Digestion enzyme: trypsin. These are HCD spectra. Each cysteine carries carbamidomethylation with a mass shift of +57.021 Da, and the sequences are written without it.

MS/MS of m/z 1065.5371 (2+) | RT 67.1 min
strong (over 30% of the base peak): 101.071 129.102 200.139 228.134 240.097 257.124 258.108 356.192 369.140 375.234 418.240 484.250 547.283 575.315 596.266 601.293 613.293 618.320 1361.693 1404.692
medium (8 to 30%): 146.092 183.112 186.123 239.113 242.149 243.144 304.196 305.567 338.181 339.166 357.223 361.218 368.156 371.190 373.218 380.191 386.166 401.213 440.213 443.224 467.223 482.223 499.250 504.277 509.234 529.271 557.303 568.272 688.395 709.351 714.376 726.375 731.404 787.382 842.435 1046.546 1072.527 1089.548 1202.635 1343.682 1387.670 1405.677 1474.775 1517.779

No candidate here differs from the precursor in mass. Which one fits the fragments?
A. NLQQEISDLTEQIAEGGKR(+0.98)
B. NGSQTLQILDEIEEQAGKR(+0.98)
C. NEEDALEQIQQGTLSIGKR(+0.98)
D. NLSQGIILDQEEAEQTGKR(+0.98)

A

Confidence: fairly confident, 90%
Marked peaks:
- b3, 356.192
- y6, 618.320
- a2, 200.139
- y4, 418.240
- b5, 613.293
- immonium Q, 101.071
- internal QQ, 257.124
- b2, 228.134
- internal QE-H2O, 240.097
- b5-NH3, 596.266
- y5, 547.283
- y13, 1404.692
- internal QE, 258.108
- y6-NH3, 601.293
- b4, 484.250
- internal QQE, 386.166
- y4-NH3, 401.213
- y13-NH3, 1387.670
- y7, 731.404
- b6-NH3, 709.351
- y10, 1089.548
- internal GGK, 243.144
- y3, 361.218
- b6, 726.375
- b3-NH3, 339.166
- internal LQ, 242.149
- internal GK, 186.123
- b4-NH3, 467.223
- internal QQE-H2O, 368.156
- internal QEI, 371.190
- y5-H2O, 529.271
- y8-NH3, 842.435
- internal LQQE, 499.250
- y11, 1202.635
- y2, 304.196
- y10-NH3, 1072.527
- y14, 1517.779
- b3-H2O, 338.181
- y7-NH3, 714.376